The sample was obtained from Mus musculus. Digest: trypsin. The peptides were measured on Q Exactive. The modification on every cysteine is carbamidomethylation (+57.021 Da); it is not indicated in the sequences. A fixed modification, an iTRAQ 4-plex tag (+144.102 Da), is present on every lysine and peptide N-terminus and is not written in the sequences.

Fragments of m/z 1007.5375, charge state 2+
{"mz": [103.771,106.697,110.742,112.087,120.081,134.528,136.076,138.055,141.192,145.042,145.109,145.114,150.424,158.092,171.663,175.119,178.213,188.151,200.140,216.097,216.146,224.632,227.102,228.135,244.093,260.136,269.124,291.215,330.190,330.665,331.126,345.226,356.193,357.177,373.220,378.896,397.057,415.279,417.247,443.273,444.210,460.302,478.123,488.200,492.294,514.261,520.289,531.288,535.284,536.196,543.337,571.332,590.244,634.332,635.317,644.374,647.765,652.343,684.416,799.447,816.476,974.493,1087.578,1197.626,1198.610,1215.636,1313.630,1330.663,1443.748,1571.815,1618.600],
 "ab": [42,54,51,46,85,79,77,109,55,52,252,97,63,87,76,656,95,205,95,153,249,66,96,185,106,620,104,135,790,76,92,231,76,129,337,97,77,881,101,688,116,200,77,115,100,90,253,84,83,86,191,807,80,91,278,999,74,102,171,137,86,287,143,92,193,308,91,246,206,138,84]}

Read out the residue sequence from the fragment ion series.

The neutral mass is 2013.060 Da for the 2+ precursor at m/z 1007.5375.

y series, read from the C-terminus, starting from water plus a proton (19.018):
y1 175.119: +156.101 = R
y3 417.247: +242.128 = a gap, perhaps E + L/I
y4 531.288: +114.041 = N
y5 644.374: +113.086 = L/I
y ion 974.493: +330.119 = unidentified residues
y ion 1087.578: +113.085 = L/I
y ion 1215.636: +128.058 = Q
y ion 1330.663: +115.027 = D
y ion 1443.748: +113.085 = L/I
y ion 1571.815: +128.067 = Q
MH+ minus the last y ion: 442.25 = unidentified residues

b series | from N-terminus | start H+ (1.007):
b1 216.146: +215.139 = A with the terminal +144.10
b2 330.190: +114.044 = N
b3 443.273: +113.083 = L/I
b4 571.332: +128.059 = Q
b5 684.416: +113.084 = L/I
b6 799.447: +115.031 = D

Combined: ANLQLDQL<330.119>LN<242.128>R. These steps give only the mass of each gap. Mass does not tell L from I, so L stands for either.

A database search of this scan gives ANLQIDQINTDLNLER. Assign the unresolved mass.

330.119: NTD, 330.118 by calculation
242.128: LE, 242.127 by calculation
The whole peptide comes to 2013.061 Da, against 2013.060 measured.

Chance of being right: 99%
Fragment matches: imm(R-NH3) (112.087), cleaved tag (145.109), y1-NH3 (158.092), y1 (175.119), a1 (188.151), internal-NL-CO (200.140), internal-NT (216.097), b1 (216.146), internal-NL (228.135), internal-DQ (244.093), b2 (330.190), internal-NTD (331.126), internal-NLQ (356.193), internal-QID (357.177), a3 (415.279), y3 (417.247), b3 (443.273), internal-INTD (444.210), y4-NH3 (514.261), y4 (531.288), y9-H2O 2+ (535.284), a4 (543.337), b4 (571.332), y5 (644.374), b5 (684.416), b6 (799.447), y8 (974.493), y9 (1087.578), y10-H2O (1197.626), y10-NH3 (1198.610), y10 (1215.636), y11-NH3 (1313.630), y11 (1330.663), y12 (1443.748), y13 (1571.815)